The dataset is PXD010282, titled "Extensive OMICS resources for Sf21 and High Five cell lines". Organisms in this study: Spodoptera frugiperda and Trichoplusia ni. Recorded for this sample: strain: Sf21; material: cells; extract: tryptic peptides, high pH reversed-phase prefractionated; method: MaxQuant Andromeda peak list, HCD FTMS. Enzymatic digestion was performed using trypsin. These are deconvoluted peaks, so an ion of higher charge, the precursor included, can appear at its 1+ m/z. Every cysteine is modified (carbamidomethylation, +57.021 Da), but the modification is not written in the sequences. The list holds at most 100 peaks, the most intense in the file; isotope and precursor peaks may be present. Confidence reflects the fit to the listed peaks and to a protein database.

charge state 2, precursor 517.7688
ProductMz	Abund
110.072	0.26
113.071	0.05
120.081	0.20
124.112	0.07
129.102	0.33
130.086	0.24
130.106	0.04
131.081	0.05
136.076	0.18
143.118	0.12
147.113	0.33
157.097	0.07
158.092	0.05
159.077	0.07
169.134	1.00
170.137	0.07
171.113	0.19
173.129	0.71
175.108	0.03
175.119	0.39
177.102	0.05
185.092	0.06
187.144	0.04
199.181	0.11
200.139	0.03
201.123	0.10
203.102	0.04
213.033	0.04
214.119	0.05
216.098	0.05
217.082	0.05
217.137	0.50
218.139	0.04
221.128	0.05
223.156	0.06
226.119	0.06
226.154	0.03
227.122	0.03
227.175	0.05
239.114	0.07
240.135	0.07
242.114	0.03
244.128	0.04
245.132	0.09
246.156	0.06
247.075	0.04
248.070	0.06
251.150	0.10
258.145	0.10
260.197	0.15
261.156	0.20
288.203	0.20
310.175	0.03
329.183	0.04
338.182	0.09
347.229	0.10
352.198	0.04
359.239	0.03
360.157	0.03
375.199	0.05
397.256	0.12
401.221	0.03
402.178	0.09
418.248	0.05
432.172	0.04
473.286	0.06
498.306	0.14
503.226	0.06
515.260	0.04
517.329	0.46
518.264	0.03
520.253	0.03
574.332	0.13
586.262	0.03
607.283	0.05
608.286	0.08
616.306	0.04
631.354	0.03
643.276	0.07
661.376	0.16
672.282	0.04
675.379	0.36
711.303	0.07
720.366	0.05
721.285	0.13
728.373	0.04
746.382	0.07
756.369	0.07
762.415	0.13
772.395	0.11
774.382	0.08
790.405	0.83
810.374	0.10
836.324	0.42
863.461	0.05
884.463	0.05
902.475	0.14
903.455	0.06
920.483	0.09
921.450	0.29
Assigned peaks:
mz,ion
175.12,y1
246.16,y2
359.24,y3
473.29,y4
574.33,y5
675.38,y6
790.41,y7
921.45,y8
245.13,b2
360.16,b3
158.09,y1-NH3
772.40,y7-H2O
217.14,a2
329.18,internal TNI
432.17,internal DTTN
218.14,a2 M+1
Shortlist: {"LMDTTNIAR": "99%"}
Precursor error: +0.4 ppm; Cleavages seen: 8 of 8; Measured neutral mass: 1033.523 Da; Order not shown by the fragments: none